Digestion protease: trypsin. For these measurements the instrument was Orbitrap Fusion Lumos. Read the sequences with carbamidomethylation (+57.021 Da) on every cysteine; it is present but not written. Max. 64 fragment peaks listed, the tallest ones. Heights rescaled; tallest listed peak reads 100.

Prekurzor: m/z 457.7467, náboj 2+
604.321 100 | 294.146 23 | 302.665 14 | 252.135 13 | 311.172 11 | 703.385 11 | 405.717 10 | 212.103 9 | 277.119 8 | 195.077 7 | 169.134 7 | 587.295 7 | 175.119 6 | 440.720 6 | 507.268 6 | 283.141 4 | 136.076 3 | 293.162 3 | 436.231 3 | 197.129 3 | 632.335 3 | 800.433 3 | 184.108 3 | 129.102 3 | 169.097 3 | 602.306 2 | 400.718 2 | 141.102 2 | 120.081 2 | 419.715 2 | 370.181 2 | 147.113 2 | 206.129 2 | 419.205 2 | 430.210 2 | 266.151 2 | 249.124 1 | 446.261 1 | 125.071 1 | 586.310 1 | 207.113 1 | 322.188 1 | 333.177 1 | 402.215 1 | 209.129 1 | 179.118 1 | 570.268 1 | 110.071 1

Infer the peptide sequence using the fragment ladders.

With m/z 457.7467 and charge 2+, the precursor has a neutral mass of 913.479 Da.

Starting from water plus a proton (19.018), the y series reads from the C-terminus:
y1 175.119: +156.101 = R
y2 322.188: +147.069 = F
y3 436.231: +114.043 = N
y4 507.268: +71.037 = A
y5 604.321: +97.053 = P
y6 703.385: +99.064 = V
MH+ - last y ion: 211.10 = a gap consistent with N + P

Starting from a proton (1.007), the b series reads from the N-terminus:
b2 212.103: +211.096 = a gap consistent with N + P
b3 311.172: +99.069 = V

Result: (211.096 Da)VPANFR, incomplete where a mass is shown.

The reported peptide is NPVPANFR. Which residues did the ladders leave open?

The gap of 211.096 is NP, calculated 211.096.
Whole peptide: calculated 913.477 Da, measured 913.479.

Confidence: near certain
Fragment matches: 604.32 [y_5], 294.15 [b_3-NH3], 302.67 [y_5 2+], 311.17 [b_3], 703.39 [y_6], 212.10 [b_2], 195.08 [b_2-NH3], 169.13 [int. PV-CO], 587.30 [y_5-NH3], 175.12 [y_1], 507.27 [y_4], 283.14 [int. PAN], 293.16 [b_3-H2O], 436.23 [y_3], 197.13 [int. PV], 184.11 [a_2], 169.10 [int. PA], 141.10 [int. PA-CO], 120.08 [immonium F], 419.21 [y_3-NH3], 430.21 [int. PANF], 322.19 [y_2]